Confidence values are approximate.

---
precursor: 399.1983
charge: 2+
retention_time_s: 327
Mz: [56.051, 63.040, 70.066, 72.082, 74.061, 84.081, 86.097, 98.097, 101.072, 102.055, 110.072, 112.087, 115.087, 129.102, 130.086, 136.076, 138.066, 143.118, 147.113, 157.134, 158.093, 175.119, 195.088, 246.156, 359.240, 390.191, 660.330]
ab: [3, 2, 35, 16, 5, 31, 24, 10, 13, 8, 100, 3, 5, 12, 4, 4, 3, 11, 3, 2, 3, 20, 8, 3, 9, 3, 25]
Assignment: HGEDLAR
Reliability: 0.99
Modifications: none
Elemental formula: C32H52N12O12
Calculated monoisotopic mass: 796.3828 Da
Precursor mass error: -0.9 ppm
Matched intensity: 57%
Source protein: 4-hydroxyphenylpyruvate dioxygenase (hppD, Q1D8M0)
Position in protein: 281-287
Neutral mass: 796.382 Da
Order not fixed by the main ion series: E3-D4
Peak annotations: immonium L/I at 86.097; immonium E at 102.055; immonium H at 110.072; immonium R-NH3 at 112.087; y1-NH3+ at 158.093; y1+ at 175.119; b2+ at 195.088; y2+ at 246.156; y3+ at 359.240; prec-H2O++ at 390.191; y6+ at 660.330

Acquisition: The sample derives from Myxococcus xanthus DK 1622. The sample: strain: DK1622 derivative. Proteins were proteolysed with trypsin. Data were collected on Q Exactive.